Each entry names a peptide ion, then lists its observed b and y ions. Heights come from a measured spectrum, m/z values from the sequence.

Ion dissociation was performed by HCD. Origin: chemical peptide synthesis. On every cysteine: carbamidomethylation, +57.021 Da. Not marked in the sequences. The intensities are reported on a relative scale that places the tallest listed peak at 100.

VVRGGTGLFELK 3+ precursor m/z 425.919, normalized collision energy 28
147.113;19% y1
178.126;1% b3^2+
199.144;2% b2
235.148;1% b5^2+
260.197;47% y2
268.658;14% y4^2+
285.672;1% b6^2+
314.182;2% b7^2+
325.200;3% y5^2+
355.245;2% b3
389.239;15% y3
412.267;1% b4
469.288;10% b5
536.308;99% y4
539.306;20% y10^2+
565.322;1% b11^2+
570.336;10% b6
588.840;63% y11^2+
627.357;100% b7
649.392;12% y5
706.413;18% y6
740.441;22% b8
807.461;1% y7
887.510;3% b9
921.504;1% y9
1016.552;2% b10

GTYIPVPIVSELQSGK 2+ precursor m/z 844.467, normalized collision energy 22
159.076;1% b2
204.134;1% y2
291.166;1% y3
322.140;44% b3
419.225;1% y4
435.224;40% b4
529.298;8% y10^2+
532.277;2% b5
578.832;1% y11^2+
627.359;28% y12^2+
631.345;12% b6
661.352;1% y6
683.901;8% y13^2+
728.398;1% b7
748.384;2% y7
765.432;1% y14^2+
841.482;1% b8
847.452;2% y8
940.550;1% b9
960.536;1% y9
1057.589;25% y10
1156.657;2% y11
1253.710;100% y12
1269.709;1% b12
1366.794;1% y13
1397.767;1% b13
1529.857;1% y14

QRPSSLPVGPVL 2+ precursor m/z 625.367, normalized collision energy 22
132.102;7% y1
231.170;1% y2
285.167;20% b2
328.223;41% y3
383.714;4% b7^2+
385.245;58% y4
433.248;3% b8^2+
461.759;14% b9^2+
469.252;1% b4
484.313;3% y5
510.285;35% b10^2+
556.284;5% b5
559.819;100% b11^2+
581.366;65% y6
669.368;74% b6
694.450;4% y7
766.421;3% b7
865.489;96% b8
922.510;62% b9
965.567;19% y10

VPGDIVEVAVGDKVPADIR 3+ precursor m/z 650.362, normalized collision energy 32
175.119;20% y1
197.128;22% b2
288.203;100% y2
369.177;7% b4
482.261;14% b5
535.304;6% y10^2+
570.822;6% y11^2+
571.320;68% y5
620.356;8% y12^2+
670.388;16% y6
684.878;16% y13^2+
710.372;18% b7
734.412;22% y14^2+
790.954;7% y15^2+
809.440;8% b8
848.467;15% y16^2+
876.978;40% y17^2+
880.477;12% b9
913.510;7% y8
925.505;22% y18^2+
970.532;22% y9
1069.600;12% y10
1140.637;9% y11

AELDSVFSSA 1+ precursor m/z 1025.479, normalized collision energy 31
177.087;15% y2
201.087;100% b2
264.119;10% y3
314.171;35% b3
411.187;23% y4
429.198;43% b4
510.256;5% y5
516.230;43% b5
597.288;34% y6
615.298;23% b6
762.367;4% b7
849.399;2% b8

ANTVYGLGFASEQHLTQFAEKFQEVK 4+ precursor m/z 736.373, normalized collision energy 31
147.113;28% y1
186.087;95% b2
246.181;43% y2
287.135;100% b3
375.224;14% y3
386.203;17% b4
389.727;4% y6^2+
489.766;5% y8^2+
503.282;17% y4
535.619;3% y13^3+
549.267;3% b5
563.301;6% y9^2+
627.330;6% y10^2+
650.351;42% y5
674.009;14% y17^3+
677.854;8% y11^2+
723.032;16% y18^3+
734.396;12% y12^2+
742.039;35% y19^3+
778.446;18% y6
779.734;13% y20^3+
798.741;13% y21^3+
802.925;25% y13^2+
853.096;10% y22^3+
866.954;16% y14^2+
907.488;20% y7
923.462;4% b9
931.476;12% y15^2+
974.992;51% y16^2+
978.525;20% y8
1010.510;76% y17^2+
1084.045;24% y18^2+
1112.555;83% y19^2+
1125.594;23% y9
1169.097;7% y20^2+
1197.608;25% y21^2+
1253.652;13% y10
1279.140;6% y22^2+
1354.700;24% y11
1467.784;10% y12

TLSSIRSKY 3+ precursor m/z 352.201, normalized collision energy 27
182.081;19% y1
199.108;1% y3^2+
215.139;8% b2
277.158;1% y4^2+
302.171;1% b3
310.176;1% y2
333.700;3% y5^2+
377.216;13% y6^2+
397.208;2% y3
420.732;100% y7^2+
437.261;1% b8^2+
477.274;16% y8^2+
553.309;7% y4
666.393;11% y5
753.425;12% y6
840.457;11% y7

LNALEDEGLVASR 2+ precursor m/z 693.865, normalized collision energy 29
175.119;4% y1
228.134;74% b2
262.151;11% y2
299.171;100% b3
333.188;27% y3
412.255;8% b4
432.257;16% y4
488.241;1% y9^2+
541.298;2% b5
544.783;2% y10^2+
545.341;3% y5
580.301;1% y11^2+
602.362;20% y6
637.323;1% y12^2+
656.325;1% b6
731.405;12% y7
785.368;1% b7
842.389;1% b8
846.432;28% y8
955.473;1% b9
975.474;45% y9
1054.542;1% b10
1088.558;21% y10
1125.579;1% b11
1159.595;21% y11
1273.638;2% y12

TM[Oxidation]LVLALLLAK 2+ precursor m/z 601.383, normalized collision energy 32
147.113;21% y1
218.150;14% y2
249.090;100% b2
331.234;15% y3
362.174;54% b3
444.318;10% y4
461.243;12% b4
550.859;4% y10^2+
557.402;10% y5
628.439;26% y6
741.523;66% y7
758.448;6% b7
840.592;54% y8
953.676;80% y9

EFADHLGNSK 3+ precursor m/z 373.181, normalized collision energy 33
147.113;52% y1
234.145;28% y2
328.180;100% y6^2+
348.188;11% y3
385.693;58% y7^2+
405.209;82% y4
421.212;83% y8^2+
518.293;78% y5
655.352;17% y6